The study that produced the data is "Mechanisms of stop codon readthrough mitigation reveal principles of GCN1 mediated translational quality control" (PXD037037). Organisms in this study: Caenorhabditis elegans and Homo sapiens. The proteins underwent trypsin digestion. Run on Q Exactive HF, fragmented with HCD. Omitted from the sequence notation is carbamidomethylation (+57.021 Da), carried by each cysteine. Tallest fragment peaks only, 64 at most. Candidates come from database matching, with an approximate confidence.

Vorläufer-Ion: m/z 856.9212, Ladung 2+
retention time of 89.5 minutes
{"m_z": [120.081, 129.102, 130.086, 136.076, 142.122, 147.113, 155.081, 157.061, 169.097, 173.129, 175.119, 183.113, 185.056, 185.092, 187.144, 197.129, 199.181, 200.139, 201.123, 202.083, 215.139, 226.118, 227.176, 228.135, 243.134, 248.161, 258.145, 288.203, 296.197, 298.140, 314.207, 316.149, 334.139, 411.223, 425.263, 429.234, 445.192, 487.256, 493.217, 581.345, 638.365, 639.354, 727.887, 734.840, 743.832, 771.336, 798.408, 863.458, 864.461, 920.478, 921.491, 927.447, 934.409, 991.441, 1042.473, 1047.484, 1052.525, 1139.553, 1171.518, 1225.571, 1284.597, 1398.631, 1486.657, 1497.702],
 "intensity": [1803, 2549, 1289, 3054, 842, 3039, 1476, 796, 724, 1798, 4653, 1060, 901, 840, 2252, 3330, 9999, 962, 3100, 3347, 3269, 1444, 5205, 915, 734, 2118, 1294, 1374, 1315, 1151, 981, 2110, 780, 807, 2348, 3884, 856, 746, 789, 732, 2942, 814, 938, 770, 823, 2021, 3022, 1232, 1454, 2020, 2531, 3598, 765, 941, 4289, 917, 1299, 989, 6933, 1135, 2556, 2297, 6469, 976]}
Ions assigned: 175.119 is y1 +R, 288.203 is y2 +I, 425.263 is y3 +H, 581.345 is y5 +GV, 638.365 is y6 +G, 798.408 is y7 +C, 927.447 is y8 +E, 1042.473 is y9 +D, 1171.518 is y10 +E, 1284.597 is y11 +I, 1486.657 is y13 +SD, 743.832 is y13^2, 227.176 is b2 +LI, 314.207 is b3 +S, 429.234 is b4 +D, 296.197 is b3-H2O, 411.223 is b4-H2O, 199.181 is a2, 173.129 is int. IS-CO, 183.113 is int. IS-H2O, 201.123 is int. IS, 215.139 is int. IE-CO, 243.134 is int. IE, 298.140 is int. ISD-H2O, 316.149 is int. ISD, 445.192 is int. SDIE
Peptide: LISDIEDECGGVHIR, 99%
PTMs: only the fixed ones
Chemical formula: C71H117N21O26S
Mass error: +4.6 ppm
Intensity explained: 57%
Bond coverage: 12 of 14
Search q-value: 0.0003
Taxon: Caenorhabditis elegans
Precursor neutral mass: 1711.828 Da
Stretches of unproven order: G11-V12